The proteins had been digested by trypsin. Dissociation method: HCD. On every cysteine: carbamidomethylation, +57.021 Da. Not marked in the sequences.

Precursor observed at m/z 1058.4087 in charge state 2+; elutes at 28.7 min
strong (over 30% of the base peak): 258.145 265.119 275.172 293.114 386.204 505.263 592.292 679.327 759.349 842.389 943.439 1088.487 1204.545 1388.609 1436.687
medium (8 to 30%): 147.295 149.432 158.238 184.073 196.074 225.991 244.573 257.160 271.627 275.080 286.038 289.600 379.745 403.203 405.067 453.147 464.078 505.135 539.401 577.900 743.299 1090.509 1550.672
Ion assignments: 679.33 is y6 | 943.44 is y8 | 1204.55 is y10 | 842.39 is y7 | 265.12 is a2 | 505.26 is y4 | 592.29 is y5 | 258.15 is y2-NH3 | 293.11 is b2 | 275.17 is y2 | 386.20 is y3-H2O | 1090.51 is y9 | 257.16 is y2-H2O | 453.15 is b3 | 505.14 is internal CNDD | 275.08 is internal CN
Suggested sequence: YECNDDDNFTYSSTEQK (firm)
PTMs: only the fixed ones | Share of listed intensity explained: 59% | Bonds covered: 10 of 16 | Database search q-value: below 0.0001 | Neutral mass: 2114.803 Da